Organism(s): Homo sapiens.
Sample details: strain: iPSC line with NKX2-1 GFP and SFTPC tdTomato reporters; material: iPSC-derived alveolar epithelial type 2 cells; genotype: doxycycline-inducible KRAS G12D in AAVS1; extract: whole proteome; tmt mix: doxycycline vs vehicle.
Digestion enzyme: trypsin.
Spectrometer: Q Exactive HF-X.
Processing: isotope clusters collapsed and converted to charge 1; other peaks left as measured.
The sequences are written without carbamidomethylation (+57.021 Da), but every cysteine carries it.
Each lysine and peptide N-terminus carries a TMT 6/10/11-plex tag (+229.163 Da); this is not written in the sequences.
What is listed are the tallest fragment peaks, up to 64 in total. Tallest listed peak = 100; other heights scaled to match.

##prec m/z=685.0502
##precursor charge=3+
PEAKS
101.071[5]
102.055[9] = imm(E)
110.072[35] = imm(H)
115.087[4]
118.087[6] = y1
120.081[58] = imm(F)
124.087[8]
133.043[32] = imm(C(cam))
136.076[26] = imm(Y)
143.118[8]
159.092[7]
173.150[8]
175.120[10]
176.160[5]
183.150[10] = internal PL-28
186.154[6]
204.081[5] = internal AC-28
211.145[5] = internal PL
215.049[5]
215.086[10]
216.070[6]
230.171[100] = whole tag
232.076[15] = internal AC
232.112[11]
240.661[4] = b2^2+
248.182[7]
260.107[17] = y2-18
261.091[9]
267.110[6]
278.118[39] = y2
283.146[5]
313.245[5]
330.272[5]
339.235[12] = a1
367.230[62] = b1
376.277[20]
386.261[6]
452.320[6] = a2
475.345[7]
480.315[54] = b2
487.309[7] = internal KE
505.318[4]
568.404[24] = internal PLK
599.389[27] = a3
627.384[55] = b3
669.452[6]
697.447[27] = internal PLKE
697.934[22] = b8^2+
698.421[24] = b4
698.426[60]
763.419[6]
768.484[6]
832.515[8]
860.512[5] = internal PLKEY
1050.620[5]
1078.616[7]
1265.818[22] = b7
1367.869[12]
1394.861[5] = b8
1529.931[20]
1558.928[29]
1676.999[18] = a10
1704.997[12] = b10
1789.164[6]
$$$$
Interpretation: HLFAPLKEYFACV (confidence 0.99)
Intensity explained: 69% | Backbone bonds with an ion: 9 of 12 | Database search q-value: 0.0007 | Taxon: Homo sapiens | Residues whose order the peaks leave open: P5-K7, Y9-F10